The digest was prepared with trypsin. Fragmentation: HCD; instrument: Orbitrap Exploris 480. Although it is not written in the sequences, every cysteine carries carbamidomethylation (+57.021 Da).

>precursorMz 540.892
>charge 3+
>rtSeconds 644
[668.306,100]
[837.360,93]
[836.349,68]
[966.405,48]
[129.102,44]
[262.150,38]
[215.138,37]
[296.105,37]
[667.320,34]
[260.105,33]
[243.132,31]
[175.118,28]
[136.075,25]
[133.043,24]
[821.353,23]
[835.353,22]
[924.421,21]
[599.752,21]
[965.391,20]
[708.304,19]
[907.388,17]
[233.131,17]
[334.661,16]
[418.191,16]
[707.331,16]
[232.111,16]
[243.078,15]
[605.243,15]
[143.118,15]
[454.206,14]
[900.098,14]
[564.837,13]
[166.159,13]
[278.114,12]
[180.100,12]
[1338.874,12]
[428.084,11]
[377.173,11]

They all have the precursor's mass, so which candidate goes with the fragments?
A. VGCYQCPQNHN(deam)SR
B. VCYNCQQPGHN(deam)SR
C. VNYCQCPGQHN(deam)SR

The answer is B. b and y ion matches: 3 for A, 8 for B and 3 for C.

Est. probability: 0.99
Peaks accounted for: {"133.04": "immonium C(cam)", "136.08": "immonium Y", "175.12": "y1", "232.11": "a2", "260.11": "b2", "262.15": "y2", "334.66": "y6^2", "377.17": "y3", "454.21": "y8-NH3^2", "599.75": "y10^2", "668.31": "y6", "907.39": "y8-NH3", "924.42": "y8"}